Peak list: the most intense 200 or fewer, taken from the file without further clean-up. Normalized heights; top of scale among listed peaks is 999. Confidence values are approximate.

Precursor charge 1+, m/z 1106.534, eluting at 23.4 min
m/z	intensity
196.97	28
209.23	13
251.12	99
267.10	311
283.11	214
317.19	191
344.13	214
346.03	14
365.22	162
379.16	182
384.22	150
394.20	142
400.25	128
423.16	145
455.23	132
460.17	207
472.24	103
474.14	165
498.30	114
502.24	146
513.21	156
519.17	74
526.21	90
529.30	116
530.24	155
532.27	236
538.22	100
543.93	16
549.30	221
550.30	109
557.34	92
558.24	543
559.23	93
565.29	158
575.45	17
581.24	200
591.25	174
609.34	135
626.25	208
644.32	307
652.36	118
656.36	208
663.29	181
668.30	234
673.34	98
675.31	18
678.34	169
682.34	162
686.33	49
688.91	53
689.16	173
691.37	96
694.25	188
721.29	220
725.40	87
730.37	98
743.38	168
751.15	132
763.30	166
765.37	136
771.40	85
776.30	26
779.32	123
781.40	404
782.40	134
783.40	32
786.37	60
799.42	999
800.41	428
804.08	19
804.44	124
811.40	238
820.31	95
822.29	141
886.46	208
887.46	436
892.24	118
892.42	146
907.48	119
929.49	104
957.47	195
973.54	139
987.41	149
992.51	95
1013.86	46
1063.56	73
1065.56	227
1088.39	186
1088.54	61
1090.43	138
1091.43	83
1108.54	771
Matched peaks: 400.25 -> internal-KISA; 472.24 -> internal-VDEK; 530.24 -> a5; 532.27 -> y5-NH3; 549.30 -> y5; 550.30 -> y5 isotope; 558.24 -> b5; 668.30 -> b6-H2O; 678.34 -> y6; 686.33 -> b6; 781.40 -> b7-H2O; 782.40 -> b7-NH3; 783.40 -> b7-NH3 isotope; 799.42 -> b7; 800.41 -> b7 isotope; 886.46 -> b8; 892.42 -> y8; 929.49 -> a9; 957.47 -> b9; 1088.54 -> prec-H2O
Ranked matches:
1) DVVDEKISAM	99%
Modified residues: none; Chemical formula: C46H79N11O18S; Matched intensity: 31%; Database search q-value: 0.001

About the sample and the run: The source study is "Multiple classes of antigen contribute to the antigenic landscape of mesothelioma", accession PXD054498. Sample organism: Homo sapiens. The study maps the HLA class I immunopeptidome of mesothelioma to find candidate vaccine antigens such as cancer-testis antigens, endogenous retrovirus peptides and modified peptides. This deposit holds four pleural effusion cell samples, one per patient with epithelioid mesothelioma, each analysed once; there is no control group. A protease was not used on the sample before the peptides were measured. Instrument of acquisition: Bruker Daltonics timsTOF series.